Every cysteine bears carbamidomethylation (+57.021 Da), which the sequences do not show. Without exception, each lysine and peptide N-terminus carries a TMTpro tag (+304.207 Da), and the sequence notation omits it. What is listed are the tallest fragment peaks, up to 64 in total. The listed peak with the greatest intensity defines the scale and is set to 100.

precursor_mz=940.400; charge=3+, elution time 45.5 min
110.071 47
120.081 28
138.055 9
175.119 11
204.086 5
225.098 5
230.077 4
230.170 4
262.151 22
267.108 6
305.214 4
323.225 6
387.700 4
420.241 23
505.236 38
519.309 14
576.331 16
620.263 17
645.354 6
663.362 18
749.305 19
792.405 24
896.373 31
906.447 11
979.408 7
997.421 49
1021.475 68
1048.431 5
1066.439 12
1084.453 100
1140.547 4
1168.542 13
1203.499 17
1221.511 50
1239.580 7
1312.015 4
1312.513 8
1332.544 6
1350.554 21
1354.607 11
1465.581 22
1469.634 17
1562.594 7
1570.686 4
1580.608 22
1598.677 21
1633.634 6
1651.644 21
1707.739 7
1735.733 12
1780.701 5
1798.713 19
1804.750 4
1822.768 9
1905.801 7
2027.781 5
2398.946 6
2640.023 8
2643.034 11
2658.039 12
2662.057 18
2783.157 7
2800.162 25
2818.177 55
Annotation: 175.119 [y1], 262.151 [y2], 505.236 [y4], 620.263 [y5], 749.305 [y6], 896.373 [y7], 997.421 [y8], 1084.453 [y9], 1221.511 [y10], 1350.554 [y11], 1465.581 [y12], 1580.608 [y13], 1651.644 [y14], 1798.713 [y15], 2027.781 [y17], 420.241 [b1], 519.309 [b2], 576.331 [b3], 663.362 [b4], 792.405 [b5], 906.447 [b6], 1021.475 [b7], 1168.542 [b8], 1239.580 [b9], 1354.607 [b10], 1469.634 [b11], 1598.677 [b12], 1735.733 [b13], 1822.768 [b14], 979.408 [y8-H2O], 1066.439 [y9-H2O], 1203.499 [y10-H2O], 1332.544 [y11-H2O], 1562.594 [y13-H2O], 1633.634 [y14-H2O], 1780.701 [y15-H2O], 645.354 [b4-H2O], 1804.750 [b14-H2O], 1905.801 [b15-H2O], 1140.547 [a8], 1570.686 [a12], 1707.739 [a13], 225.098 [internal-HS], 230.077 [internal-ND], 267.108 [internal-EH], 110.071 [H immonium], 120.081 [F immonium], 305.214 [whole tag]
Rank 1: DVGSENDFADDEHSTFEDNESR (0.99)
Formula: C109[13C]7H168N30[15N]2O50 | Calculated monoisotopic mass: 2818.1763 Da | Intensity explained: 83% | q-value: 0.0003 | Order not shown by the fragments: N19-E20

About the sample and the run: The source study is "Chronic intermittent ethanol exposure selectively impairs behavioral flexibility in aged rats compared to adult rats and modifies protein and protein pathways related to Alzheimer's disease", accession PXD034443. The analysed material came from Rattus norvegicus. Conditions of this sample: material: hippocampus; time: aged (70 weeks old at start); tmt mix: ethanol gavage and water gavage rats; fraction: 18. Peptides were produced with trypsin as the protease. Acquisition instrument: Q Exactive HF.